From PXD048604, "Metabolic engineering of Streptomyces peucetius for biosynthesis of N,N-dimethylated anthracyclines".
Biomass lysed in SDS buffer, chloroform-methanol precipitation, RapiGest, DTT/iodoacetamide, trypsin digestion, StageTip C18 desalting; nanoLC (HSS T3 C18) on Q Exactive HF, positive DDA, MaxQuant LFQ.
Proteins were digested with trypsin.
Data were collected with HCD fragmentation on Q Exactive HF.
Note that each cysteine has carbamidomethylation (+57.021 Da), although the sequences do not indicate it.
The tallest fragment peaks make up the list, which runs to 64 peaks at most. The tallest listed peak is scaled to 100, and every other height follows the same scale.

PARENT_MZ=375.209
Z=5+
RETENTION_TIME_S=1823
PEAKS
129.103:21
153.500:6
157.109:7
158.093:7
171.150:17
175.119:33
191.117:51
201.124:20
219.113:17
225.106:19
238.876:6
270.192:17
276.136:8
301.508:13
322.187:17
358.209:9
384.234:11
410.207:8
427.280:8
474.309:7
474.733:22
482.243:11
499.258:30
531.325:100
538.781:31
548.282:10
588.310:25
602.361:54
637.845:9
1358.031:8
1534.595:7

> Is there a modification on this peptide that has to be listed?
No.

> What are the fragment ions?
175.12 y1, 322.19 y2, 548.28 y4, 410.21 y6++, 474.73 y7++, 538.78 y8++, 588.31 y9++, 637.85 y10++, 270.19 b2, 384.23 b3, 499.26 b4, 157.11 y1-H2O, 158.09 y1-NH3

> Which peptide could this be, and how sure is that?
1. RLNDVVVKEDRPEFR	0.99

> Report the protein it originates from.
Large ribosomal subunit protein uL30 (rpmD, A0ABY6IDS8), residues 30 to 44.

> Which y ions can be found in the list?
y1, y2, y4, y6, y7, y8, y9 and y10.

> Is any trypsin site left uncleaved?
The sequence shows 2: after R1 and K8.